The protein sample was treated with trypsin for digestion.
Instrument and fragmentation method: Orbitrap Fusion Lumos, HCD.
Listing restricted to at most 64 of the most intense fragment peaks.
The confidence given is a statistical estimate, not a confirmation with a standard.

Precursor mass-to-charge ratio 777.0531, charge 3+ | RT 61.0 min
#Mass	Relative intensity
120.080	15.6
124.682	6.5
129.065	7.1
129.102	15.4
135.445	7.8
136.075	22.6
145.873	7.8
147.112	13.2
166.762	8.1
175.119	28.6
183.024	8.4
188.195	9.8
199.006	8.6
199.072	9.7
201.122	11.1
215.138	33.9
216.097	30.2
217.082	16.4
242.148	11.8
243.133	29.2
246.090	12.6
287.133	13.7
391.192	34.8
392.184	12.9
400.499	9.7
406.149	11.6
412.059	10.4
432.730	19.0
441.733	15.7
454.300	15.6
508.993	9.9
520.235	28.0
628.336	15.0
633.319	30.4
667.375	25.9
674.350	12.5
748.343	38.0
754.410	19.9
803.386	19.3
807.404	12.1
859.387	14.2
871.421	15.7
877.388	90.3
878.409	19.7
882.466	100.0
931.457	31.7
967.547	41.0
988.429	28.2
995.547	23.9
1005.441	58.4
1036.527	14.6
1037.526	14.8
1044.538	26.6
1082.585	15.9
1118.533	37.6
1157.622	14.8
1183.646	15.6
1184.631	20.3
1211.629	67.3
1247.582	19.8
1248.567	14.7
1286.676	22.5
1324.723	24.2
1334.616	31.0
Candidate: [Delta:H(2)C(2)]-IRELESQISELQEDLESER
Assignment confidence: 70%
Neutral mass: 2328.137 Da
Interpreted peaks: 175.119 y1; 199.072 internal ES-H2O; 201.122 internal IS; 215.138 internal EL-CO; 216.097 internal SQ; 217.082 internal ES; 242.148 internal QI; 243.133 internal EL; 287.133 y2-NH3; 391.192 y3; 432.730 b7-H2O^2; 441.733 b7^2; 520.235 y4; 633.319 y5; 667.375 b5; 748.343 y6; 754.410 b6; 859.387 y7-H2O; 877.388 y7; 882.466 b7; 988.429 y8-NH3; 995.547 b8; 1005.441 y8; 1082.585 b9; 1118.533 y9; 1211.629 b10; 1247.582 y10; 1324.723 b11; 1334.616 y11